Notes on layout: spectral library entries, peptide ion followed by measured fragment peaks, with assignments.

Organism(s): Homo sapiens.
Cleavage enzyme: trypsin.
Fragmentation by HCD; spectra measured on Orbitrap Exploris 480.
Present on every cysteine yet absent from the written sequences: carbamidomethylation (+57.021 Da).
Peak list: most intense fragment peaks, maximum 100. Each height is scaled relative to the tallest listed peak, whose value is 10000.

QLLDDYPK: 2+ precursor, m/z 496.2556
BEGIN PEAKS
* 116.070 -> 101
* 120.080 -> 1277
* 129.065 -> 695
* 129.102 -> 1700 y1-H2O+
* 130.086 -> 716 y1-NH3+
* 136.075 -> 1877 Imm-Y
* 141.065 -> 474
* 147.112 -> 2087 y1+
* 152.106 -> 139
* 169.133 -> 318
* 175.118 -> 287
* 183.112 -> 253
* 196.143 -> 2874
* 197.127 -> 4172
* 199.179 -> 360 int(LL-CO)
* 201.122 -> 2266 int(LD-CO)
* 209.127 -> 155
* 214.154 -> 2639 a2+
* 215.161 -> 141
* 219.148 -> 764
* 224.138 -> 1646 b2-H2O+
* 225.120 -> 479 b2-NH3+
* 226.154 -> 1760 y2-H2O+
* 227.133 -> 141
* 227.174 -> 105 int(LL)
* 229.117 -> 1515 int(LD)
* 231.060 -> 138 int(DD)
* 233.127 -> 521 int(YP-CO)
* 233.163 -> 156
* 242.149 -> 448 b2+
* 243.132 -> 139
* 244.164 -> 10000 y2+
* 247.143 -> 326
* 251.102 -> 186
* 258.143 -> 183
* 261.122 -> 894 int(YP)
* 276.154 -> 227
* 310.211 -> 144
* 325.180 -> 126
* 326.129 -> 101
* 337.222 -> 493 b3-H2O+
* 338.205 -> 378 b3-NH3+
* 344.143 -> 1504 int(LDD)
* 355.233 -> 129 b3+
* 374.206 -> 406
* 375.684 -> 181 y6++
* 389.237 -> 460
* 394.122 -> 273 int(DDY)
* 407.227 -> 2404 y3+
* 452.248 -> 947 b4-H2O+
* 453.243 -> 233
* 457.229 -> 125 int(LLDD)
* 461.198 -> 127
* 479.211 -> 419
* 487.251 -> 1742 precursor-H2O++
* 501.311 -> 214
* 502.312 -> 229
* 503.243 -> 305
* 507.205 -> 179 int(LDDY)
* 522.253 -> 1968 y4+
* 549.270 -> 140
* 552.302 -> 227
* 567.274 -> 4282 b5-H2O+
* 576.263 -> 103
* 619.271 -> 388 y5-H2O+
* 620.260 -> 213
* 630.355 -> 362
* 631.352 -> 583
* 637.280 -> 4656 y5+
* 647.263 -> 156
* 649.352 -> 1263
* 702.341 -> 573
* 730.337 -> 1592 b6-H2O+
* 743.438 -> 526
* 744.437 -> 1371
* 750.363 -> 3486 y6+
* 760.346 -> 124
* 762.436 -> 244
* 763.423 -> 161
* 764.420 -> 175
* 845.400 -> 141 b7+
* 863.446 -> 472 y7+
* 891.505 -> 567
END PEAKS
Confidence: secure

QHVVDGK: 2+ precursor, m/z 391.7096
BEGIN PEAKS
* 110.071 -> 2133 Imm-H
* 112.086 -> 389
* 115.086 -> 205
* 116.070 -> 209
* 120.080 -> 437
* 129.065 -> 256
* 129.102 -> 10000 y1-H2O+
* 130.086 -> 2124 y1-NH3+
* 136.075 -> 543
* 136.087 -> 186
* 138.065 -> 252
* 141.065 -> 192
* 141.101 -> 245
* 143.117 -> 460
* 147.112 -> 3169 y1+
* 147.127 -> 176
* 155.080 -> 203
* 157.133 -> 2136
* 157.148 -> 189
* 158.091 -> 534
* 166.060 -> 582
* 169.095 -> 174
* 171.113 -> 255
* 175.118 -> 1736
* 181.107 -> 486
* 185.127 -> 433
* 186.122 -> 595 y2-H2O+
* 187.107 -> 375 y2-NH3+
* 192.076 -> 558
* 197.127 -> 601
* 198.124 -> 260
* 199.070 -> 296
* 200.139 -> 180
* 201.123 -> 202
* 204.133 -> 3022 y2+
* 209.102 -> 1713
* 216.097 -> 244
* 216.133 -> 282
* 217.132 -> 1602
* 218.148 -> 350
* 220.118 -> 741
* 221.102 -> 1190
* 225.122 -> 215
* 226.118 -> 354
* 228.631 -> 626
* 237.134 -> 200
* 240.133 -> 294
* 244.129 -> 290
* 245.127 -> 939
* 248.113 -> 1420 b2-H2O+
* 249.096 -> 3203 b2-NH3+
* 249.127 -> 218
* 251.154 -> 175
* 272.171 -> 408
* 274.185 -> 316
* 275.205 -> 370
* 290.675 -> 382
* 294.180 -> 1201
* 299.679 -> 1525
* 302.129 -> 201 y3-NH3+
* 304.159 -> 188
* 306.155 -> 200
* 309.156 -> 267
* 319.160 -> 1157 y3+
* 320.137 -> 631
* 324.154 -> 308
* 327.680 -> 284 y6++
* 347.184 -> 586 b3-H2O+
* 348.164 -> 992 b3-NH3+
* 355.198 -> 236
* 356.150 -> 195
* 359.203 -> 1311
* 365.191 -> 224 b3+
* 373.180 -> 376
* 376.191 -> 184
* 382.705 -> 1021 precursor-H2O++
* 383.198 -> 579 precursor-NH3++
* 396.223 -> 229
* 406.206 -> 180
* 418.227 -> 616 y4+
* 419.237 -> 226
* 424.216 -> 262
* 438.246 -> 315
* 439.229 -> 313
* 446.253 -> 292 b4-H2O+
* 447.237 -> 181 b4-NH3+
* 452.248 -> 359
* 456.254 -> 4150
* 470.258 -> 813
* 473.245 -> 235
* 474.247 -> 457
* 487.295 -> 240
* 501.299 -> 1191
* 517.297 -> 963 y5+
* 561.279 -> 673 b5-H2O+
* 562.265 -> 457
* 574.253 -> 225
* 580.340 -> 198
* 598.352 -> 2222
* 617.329 -> 177
END PEAKS
Confidence: secure

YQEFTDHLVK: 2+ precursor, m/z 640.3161
BEGIN PEAKS
* 110.071 -> 1428 Imm-H
* 119.049 -> 270
* 120.080 -> 859 Imm-F
* 129.065 -> 119
* 129.102 -> 1454 y1-H2O+
* 130.086 -> 905 y1-NH3+
* 136.075 -> 10000 Imm-Y
* 147.043 -> 510
* 147.112 -> 1505 y1+
* 159.112 -> 352
* 173.128 -> 170
* 175.053 -> 656
* 175.118 -> 374
* 181.060 -> 309
* 181.096 -> 4087
* 185.164 -> 143
* 187.107 -> 167
* 195.075 -> 123
* 201.121 -> 137
* 202.085 -> 262
* 213.086 -> 149
* 223.154 -> 152 int(HL-CO)
* 230.112 -> 199 int(QE-CO)
* 240.097 -> 227 int(QE-H2O)
* 241.080 -> 159
* 246.181 -> 578 y2+
* 247.107 -> 186
* 251.149 -> 553 int(HL)
* 258.074 -> 344
* 258.107 -> 484 int(QE)
* 264.133 -> 240 a2+
* 275.101 -> 1037 b2-NH3+
* 292.128 -> 2358 b2+
* 350.082 -> 115
* 350.217 -> 239 int(HLV)
* 354.136 -> 279 int(TDH)
* 359.264 -> 342 y3+
* 366.175 -> 228 int(DHL)
* 377.198 -> 117
* 402.232 -> 118
* 404.143 -> 155 b3-NH3+
* 421.169 -> 548 b3+
* 427.192 -> 185
* 443.672 -> 180
* 467.225 -> 350 int(TDHL)
* 473.215 -> 138
* 474.228 -> 268
* 475.240 -> 131
* 484.322 -> 137
* 496.323 -> 1238 y4+
* 501.207 -> 340 int(FTDH)
* 514.260 -> 132
* 541.270 -> 208
* 549.781 -> 607 y9-H2O++
* 550.277 -> 775 y9-NH3++
* 566.296 -> 284
* 573.297 -> 147
* 584.237 -> 226
* 586.299 -> 225
* 602.253 -> 435
* 603.234 -> 184
* 611.349 -> 400 y5+
* 612.237 -> 348
* 614.290 -> 614
* 622.797 -> 279
* 630.248 -> 792
* 669.818 -> 152
* 694.379 -> 114 y6-H2O+
* 697.331 -> 150
* 712.398 -> 839 y6+
* 713.391 -> 493
* 714.368 -> 163
* 715.339 -> 482
* 725.322 -> 365
* 726.341 -> 178
* 740.341 -> 162
* 741.275 -> 434
* 743.333 -> 1292
* 814.400 -> 118
* 824.384 -> 259
* 826.373 -> 139
* 841.454 -> 158 y7-H2O+
* 842.401 -> 841
* 854.361 -> 407
* 859.464 -> 1438 y7+
* 871.399 -> 145
* 873.471 -> 232
* 893.368 -> 123
* 921.363 -> 190 b7+
* 952.463 -> 124
* 953.436 -> 373
* 970.494 -> 751 y8-H2O+
* 988.505 -> 2571 y8+
* 1006.446 -> 134
* 1034.451 -> 175 b8+
* 1052.386 -> 155
* 1081.531 -> 146
* 1099.537 -> 834 y9-NH3+
* 1116.555 -> 199 y9+
* 1133.516 -> 120 b9+
END PEAKS
Confidence: secure

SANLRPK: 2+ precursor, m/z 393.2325
BEGIN PEAKS
* 110.071 -> 935
* 112.087 -> 726 Imm-R-NH3
* 115.086 -> 437
* 116.070 -> 1230
* 120.081 -> 342
* 129.101 -> 5034 y1-H2O+
* 129.113 -> 347 Imm-R
* 129.138 -> 411
* 130.085 -> 1076 y1-NH3+
* 131.081 -> 10000 a2+
* 132.081 -> 584
* 136.075 -> 855
* 141.101 -> 3269
* 143.117 -> 769
* 145.097 -> 404
* 147.112 -> 1567 y1+
* 157.109 -> 452
* 158.059 -> 421
* 158.091 -> 388
* 159.076 -> 3225 b2+
* 159.091 -> 1203
* 169.096 -> 1333
* 170.059 -> 969
* 175.118 -> 4844
* 175.136 -> 338
* 183.112 -> 335
* 186.087 -> 344
* 193.095 -> 1284
* 197.104 -> 377
* 221.102 -> 396
* 226.155 -> 938 y2-H2O+
* 235.118 -> 388
* 244.164 -> 2771 y2+
* 253.166 -> 414
* 258.144 -> 718
* 273.118 -> 332 b3+
* 285.227 -> 623
* 287.206 -> 436
* 298.181 -> 533
* 305.688 -> 371 y5-NH3++
* 312.176 -> 386
* 314.199 -> 816 y5++
* 315.201 -> 1503
* 334.186 -> 372
* 341.204 -> 415 y6-NH3++
* 347.230 -> 536
* 349.717 -> 963 y6++
* 361.226 -> 744
* 361.562 -> 450
* 370.243 -> 366
* 384.234 -> 1537 int(NLR)
* 400.262 -> 1250 y3+
* 409.228 -> 2532
* 416.157 -> 490
* 432.768 -> 510
* 440.224 -> 654
* 446.773 -> 365
* 453.784 -> 1624
* 458.253 -> 395
* 474.289 -> 500
* 483.287 -> 370
* 493.217 -> 555
* 495.301 -> 407
* 495.800 -> 577
* 496.309 -> 424
* 497.300 -> 698
* 498.334 -> 446
* 499.301 -> 837
* 500.293 -> 661
* 501.246 -> 504
* 504.306 -> 3904
* 509.808 -> 492
* 513.351 -> 2546 y4+
* 522.309 -> 457
* 523.335 -> 509
* 529.236 -> 381
* 530.820 -> 1037
* 531.320 -> 1147
* 531.814 -> 396
* 537.326 -> 1025
* 539.824 -> 4573
* 541.266 -> 826
* 541.346 -> 606
* 541.834 -> 343
* 542.307 -> 802 b5+
* 559.277 -> 338
* 564.257 -> 991
* 572.290 -> 395
* 584.338 -> 731
* 599.379 -> 434
* 601.369 -> 396
* 610.364 -> 2588 y5-NH3+
* 613.383 -> 392
* 627.389 -> 8765 y5+
* 638.360 -> 878
* 670.419 -> 452
* 681.405 -> 859 y6-NH3+
* 693.450 -> 715
* 698.425 -> 1271 y6+
* 709.398 -> 698
END PEAKS
Confidence: secure